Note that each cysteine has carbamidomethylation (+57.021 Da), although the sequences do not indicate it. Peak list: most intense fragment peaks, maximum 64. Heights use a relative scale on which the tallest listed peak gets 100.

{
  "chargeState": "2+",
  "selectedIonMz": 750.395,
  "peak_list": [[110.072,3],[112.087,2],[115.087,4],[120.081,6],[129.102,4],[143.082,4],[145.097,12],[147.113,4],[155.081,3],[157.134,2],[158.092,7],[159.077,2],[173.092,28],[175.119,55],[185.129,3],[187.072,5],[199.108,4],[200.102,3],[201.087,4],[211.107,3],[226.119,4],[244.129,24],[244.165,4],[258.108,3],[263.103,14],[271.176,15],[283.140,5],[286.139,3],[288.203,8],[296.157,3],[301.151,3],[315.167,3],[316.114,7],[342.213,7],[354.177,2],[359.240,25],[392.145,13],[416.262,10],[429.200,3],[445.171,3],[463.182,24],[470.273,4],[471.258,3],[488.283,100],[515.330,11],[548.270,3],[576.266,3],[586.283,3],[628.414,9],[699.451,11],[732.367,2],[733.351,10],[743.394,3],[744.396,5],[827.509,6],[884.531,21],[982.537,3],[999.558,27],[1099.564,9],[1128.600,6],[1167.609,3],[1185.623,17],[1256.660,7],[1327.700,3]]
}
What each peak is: 175.119 (y1); 288.203 (y2); 416.262 (y3); 515.330 (y4); 628.414 (y5); 699.451 (y6); 827.509 (y7); 884.531 (y8); 999.558 (y9); 1128.600 (y10); 1185.623 (y11); 1256.660 (y12); 1327.700 (y13); 173.092 (b2); 244.129 (b3); 315.167 (b4); 158.092 (y1-17); 271.176 (y2-17); 982.537 (y9-17); 1167.609 (y11-18); 155.081 (b2-18); 226.119 (b3-18); 354.177 (b5-18); 145.097 (a2); 115.087 (int. AA-28); 143.082 (int. AA); 157.134 (int. AL-28); 159.077 (int. GE-28); 185.129 (int. AL); 187.072 (int. GE); 200.102 (int. QA); 258.108 (int. AGE); 112.087 (imm(R-17))
Sequence: TAAAGEN(deam)GQALVQIR
P(correct): 99%
Modifications: deamidation on N7
Calculated monoisotopic mass: 1498.7740 Da
Matched intensity: 53%
Source protein: SFRICE_019123 (LOC118273956, A0A2H1WQ65)
Organism: Spodoptera frugiperda
Order not shown by the fragments: T1-A2

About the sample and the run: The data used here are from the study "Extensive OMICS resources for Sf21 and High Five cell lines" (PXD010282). Species in the dataset: Spodoptera frugiperda and Trichoplusia ni. Experimental condition: strain: Sf21; material: cells; extract: tryptic peptides, high pH reversed-phase prefractionated; method: MaxQuant Andromeda peak list, HCD FTMS. Enzyme used for proteolysis: trypsin. Charge deconvolution was applied to those fragments whose charge was readable.